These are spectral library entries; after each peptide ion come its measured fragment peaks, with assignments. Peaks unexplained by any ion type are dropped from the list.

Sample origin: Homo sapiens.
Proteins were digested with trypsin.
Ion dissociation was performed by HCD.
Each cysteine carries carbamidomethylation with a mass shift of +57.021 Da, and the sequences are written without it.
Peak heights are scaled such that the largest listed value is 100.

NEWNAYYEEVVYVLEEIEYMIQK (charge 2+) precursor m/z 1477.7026
m/z 136.076 | height 23 | ann imm(Y)
m/z 159.092 | height 54 | ann imm(W)
m/z 186.087 | height 7 | ann int. NA
m/z 216.098 | height 16 | ann a2
m/z 242.151 | height 8 | ann int. IQ
m/z 244.093 | height 55 | ann b2
m/z 257.161 | height 15 | ann y2-18
m/z 258.147 | height 24 | ann y2-17
m/z 275.172 | height 30 | ann y2
m/z 301.130 | height 22 | ann int. WN
m/z 349.151 | height 8 | ann int. NAY
m/z 372.167 | height 33 | ann int. WNA
m/z 388.256 | height 35 | ann y3
m/z 412.162 | height 15 | ann b3-18
m/z 430.172 | height 57 | ann b3
m/z 519.296 | height 43 | ann y4
m/z 527.190 | height 16 | ann b4-17
m/z 544.216 | height 25 | ann b4
m/z 598.225 | height 44 | ann b5-17
m/z 615.252 | height 100 | ann b5
m/z 682.359 | height 59 | ann y5
m/z 750.321 | height 13 | ann a6
m/z 761.287 | height 41 | ann b6-17
m/z 778.312 | height 34 | ann b6
m/z 811.402 | height 38 | ann y6
m/z 924.358 | height 16 | ann b7-17
m/z 924.486 | height 20 | ann y7
m/z 925.489 | height 22 | ann y7 iso1
m/z 941.377 | height 18 | ann b7
m/z 1053.401 | height 7 | ann b8-17
m/z 1053.526 | height 22 | ann y8
m/z 1054.406 | height 8 | ann b8-17 iso1
m/z 1182.437 | height 15 | ann b9-17
m/z 1182.573 | height 32 | ann y9
m/z 1199.459 | height 9 | ann b9
m/z 1295.652 | height 54 | ann y10
m/z 1298.531 | height 15 | ann b10
m/z 1299.537 | height 17 | ann b10 iso1
m/z 1394.729 | height 31 | ann y11
m/z 1395.727 | height 33 | ann y11 iso1
m/z 1557.786 | height 46 | ann y12
m/z 1558.791 | height 65 | ann y12 iso1
m/z 1656.843 | height 18 | ann y13
m/z 1755.927 | height 9 | ann y14
Estimated probability: 99%

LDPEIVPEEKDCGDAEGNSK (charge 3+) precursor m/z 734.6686
m/z 102.056 | height 17 | ann imm(E)
m/z 129.103 | height 87 | ann y1-18
m/z 130.086 | height 34 | ann y1-17
m/z 147.113 | height 38 | ann y1
m/z 201.123 | height 15 | ann a2
m/z 216.137 | height 5 | ann y2-18
m/z 229.119 | height 7 | ann b2
m/z 234.145 | height 20 | ann y2
m/z 326.174 | height 7 | ann b3
m/z 340.187 | height 97 | ann int. PEI
m/z 342.130 | height 20 | ann int. DPE
m/z 356.145 | height 37 | ann int. PEE
m/z 405.210 | height 34 | ann y4
m/z 439.255 | height 19 | ann int. PEIV
m/z 455.209 | height 14 | ann b4
m/z 534.254 | height 6 | ann y5
m/z 599.267 | height 7 | ann int. PEEKD
m/z 605.293 | height 26 | ann y6
m/z 646.265 | height 11 | ann y12-18^2
m/z 655.268 | height 14 | ann y12^2
m/z 720.308 | height 12 | ann y7
m/z 759.311 | height 21 | ann y14-18^2
m/z 768.317 | height 100 | ann y14^2
m/z 777.335 | height 15 | ann y8
m/z 817.846 | height 23 | ann y15^2
m/z 937.368 | height 20 | ann y9
m/z 938.919 | height 6 | ann y17^2
m/z 1004.506 | height 16 | ann b9-18
m/z 1052.392 | height 28 | ann y10
m/z 1180.489 | height 14 | ann y11
m/z 1309.530 | height 6 | ann y12
Estimated probability: 99%

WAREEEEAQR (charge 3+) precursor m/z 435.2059
m/z 101.071 | height 3 | ann imm(Q)
m/z 102.056 | height 18 | ann imm(E)
m/z 158.093 | height 4 | ann y1-17
m/z 159.092 | height 26 | ann imm(W)
m/z 175.119 | height 22 | ann y1
m/z 286.152 | height 6 | ann y2-17
m/z 303.178 | height 8 | ann y2
m/z 328.146 | height 7 | ann b5-17^2
m/z 374.215 | height 24 | ann y3
m/z 392.664 | height 4 | ann b6-17^2
m/z 429.531 | height 9 | ann p-17^3
m/z 485.245 | height 3 | ann y4-18
m/z 503.259 | height 16 | ann y4
m/z 523.748 | height 10 | ann y8^2
m/z 526.246 | height 4 | ann b4-17
m/z 550.262 | height 19 | ann y9-18^2
m/z 559.266 | height 100 | ann y9^2
m/z 614.286 | height 4 | ann y5-18
m/z 615.274 | height 4 | ann y5-17
m/z 632.305 | height 8 | ann y5
m/z 655.288 | height 7 | ann b5-17
m/z 890.384 | height 3 | ann y7
Estimated probability: 99%